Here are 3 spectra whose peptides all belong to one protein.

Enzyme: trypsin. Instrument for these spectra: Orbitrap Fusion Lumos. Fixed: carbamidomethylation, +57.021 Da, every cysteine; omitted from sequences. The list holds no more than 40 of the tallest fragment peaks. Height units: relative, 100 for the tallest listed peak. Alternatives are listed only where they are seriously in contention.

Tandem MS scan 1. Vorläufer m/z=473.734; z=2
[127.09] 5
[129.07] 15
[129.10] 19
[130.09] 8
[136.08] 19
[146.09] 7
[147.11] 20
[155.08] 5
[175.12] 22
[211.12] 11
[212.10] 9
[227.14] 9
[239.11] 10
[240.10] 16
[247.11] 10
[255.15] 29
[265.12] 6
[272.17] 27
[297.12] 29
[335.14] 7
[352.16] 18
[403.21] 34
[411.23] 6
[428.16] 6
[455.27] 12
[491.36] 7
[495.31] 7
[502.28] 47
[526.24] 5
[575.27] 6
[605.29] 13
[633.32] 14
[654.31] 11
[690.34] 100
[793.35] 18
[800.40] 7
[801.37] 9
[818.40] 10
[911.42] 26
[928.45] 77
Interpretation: QQGMVMPR
Conf.: very strong, 99%
Peak assignments:
690.34	y6+
502.28	y4+
403.21	y3+
297.12	b3-NH3+
255.15	y2-NH3+
272.17	y2+
175.12	y1+
240.10	b2-NH3+
633.32	y5+
818.40	y7+
239.11	b2-H2O+
801.37	y7-NH3+
428.16	b4-NH3+
526.24	b5-H2O+

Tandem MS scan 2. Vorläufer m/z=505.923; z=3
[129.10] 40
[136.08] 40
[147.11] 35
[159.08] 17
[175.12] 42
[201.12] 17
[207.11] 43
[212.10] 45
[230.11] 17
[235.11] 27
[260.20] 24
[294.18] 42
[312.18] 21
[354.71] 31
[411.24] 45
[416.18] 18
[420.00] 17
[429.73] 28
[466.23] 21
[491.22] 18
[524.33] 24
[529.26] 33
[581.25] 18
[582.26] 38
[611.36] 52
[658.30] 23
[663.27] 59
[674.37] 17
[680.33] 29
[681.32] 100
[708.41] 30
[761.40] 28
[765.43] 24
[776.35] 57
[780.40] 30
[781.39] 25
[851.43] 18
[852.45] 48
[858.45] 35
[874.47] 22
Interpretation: KDGDIEPSEGEVIK
Conf.: very strong, 99%
Peak assignments:
129.10	y1-H2O+
147.11	y1+
858.45	y8+
529.26	b5+
761.40	y7+
429.73	y8++
260.20	y2+
658.30	b6+
416.18	b4+
674.37	y6+
Further peaks fit a co-eluting peptide: GTAVVDGDFK, 2+, precursor 504.75. Ions: b2+ 159.08, b3+ 230.11, y2+ 294.18, y4+ 466.23, y5+ 581.25, y6+ 680.33

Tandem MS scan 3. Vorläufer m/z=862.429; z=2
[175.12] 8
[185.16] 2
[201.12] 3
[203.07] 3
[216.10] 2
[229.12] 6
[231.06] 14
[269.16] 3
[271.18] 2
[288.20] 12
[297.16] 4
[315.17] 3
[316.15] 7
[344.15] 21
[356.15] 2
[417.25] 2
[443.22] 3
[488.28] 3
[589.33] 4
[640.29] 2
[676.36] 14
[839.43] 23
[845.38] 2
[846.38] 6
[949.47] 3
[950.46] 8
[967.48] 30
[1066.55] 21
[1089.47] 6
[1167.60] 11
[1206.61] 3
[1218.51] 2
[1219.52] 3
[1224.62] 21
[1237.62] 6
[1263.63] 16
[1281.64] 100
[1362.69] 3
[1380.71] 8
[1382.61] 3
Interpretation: DDLVGGTVQYSTAEIR
Conf.: very strong, 99%
Peak assignments:
1281.64	y12+
967.48	y8+
839.43	y7+
344.15	b3+
1224.62	y11+
1066.55	y9+
1263.63	y12-H2O+
676.36	y6+
231.06	b2+
288.20	y2+
1167.60	y10+
175.12	y1+
1380.71	y13+
950.46	y8-NH3+
316.15	a3+
229.12	int. DL
589.33	y5+
443.22	b4+
949.47	y8-H2O+
201.12	int. TV
315.17	int. VGGT
488.28	y4+
203.07	a2+
1362.69	y13-H2O+
1206.61	y11-H2O+
417.25	y3+
640.29	b7-H2O+
216.10	int. GGT
271.18	y2-NH3+

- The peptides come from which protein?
  Uncharacterized protein (g.24508, A0A1B6F1L3, Cuerna arida).

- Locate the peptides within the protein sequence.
  KDGDIEPSEGEVIK (40-53), DDLVGGTVQYSTAEIR (144-159), QQGMVMPR (262-269).

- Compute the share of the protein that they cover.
  covered=38; length=296 residues; coverage=13%